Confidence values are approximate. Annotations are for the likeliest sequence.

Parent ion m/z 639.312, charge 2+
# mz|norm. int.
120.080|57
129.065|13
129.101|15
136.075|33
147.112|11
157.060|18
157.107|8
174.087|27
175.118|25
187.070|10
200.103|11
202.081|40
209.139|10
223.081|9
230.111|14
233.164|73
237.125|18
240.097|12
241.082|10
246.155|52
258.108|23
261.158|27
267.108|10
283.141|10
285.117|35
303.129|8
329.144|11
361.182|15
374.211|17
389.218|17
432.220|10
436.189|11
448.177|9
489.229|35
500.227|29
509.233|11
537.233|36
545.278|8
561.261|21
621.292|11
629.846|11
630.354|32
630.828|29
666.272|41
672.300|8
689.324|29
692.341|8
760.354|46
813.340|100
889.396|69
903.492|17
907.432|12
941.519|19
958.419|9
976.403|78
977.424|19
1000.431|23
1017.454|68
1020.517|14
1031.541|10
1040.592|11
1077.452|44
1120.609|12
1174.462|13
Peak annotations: 120.08 F immonium, 157.11 y1-H2O, 175.12 y1, 233.16 a2, 246.16 y2, 258.11 int. ADA, 261.16 b2, 329.14 int. QEA, 361.18 y3, 389.22 b3, 432.22 y4, 500.23 y9-H2O^2+, 509.23 y9^2+, 561.26 y5, 672.30 y6-NH3, 689.32 y6, 760.35 y7, 889.40 y8, 1000.43 y9-NH3, 1017.45 y9
Sequence: FLQEAQEADAR (high, 99%)
Modifications: none
Theoretical neutral mass: 1276.6048 Da
Explained intensity: 40%
Cleavages seen: 9 of 10
Protein match: Ubiquitin-conjugating enzyme E2 J2 (ubc-15, A0A1T5HUK0)
Location: 436-446
Precursor neutral mass: 1276.609 Da
Stretches of unproven order: F1-L2

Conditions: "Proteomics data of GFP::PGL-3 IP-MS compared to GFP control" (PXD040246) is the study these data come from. Sample species: Caenorhabditis elegans. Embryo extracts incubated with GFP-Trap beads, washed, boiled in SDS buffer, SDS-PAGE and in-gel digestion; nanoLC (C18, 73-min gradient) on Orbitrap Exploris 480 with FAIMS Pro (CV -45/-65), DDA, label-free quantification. The sample: material: embryos; treatment: heat stress (26 °C); extract: GFP-Trap immunoprecipitation. The enzyme used for digestion was trypsin. The instrument in this experiment was Orbitrap Exploris 480; ions were fragmented by HCD.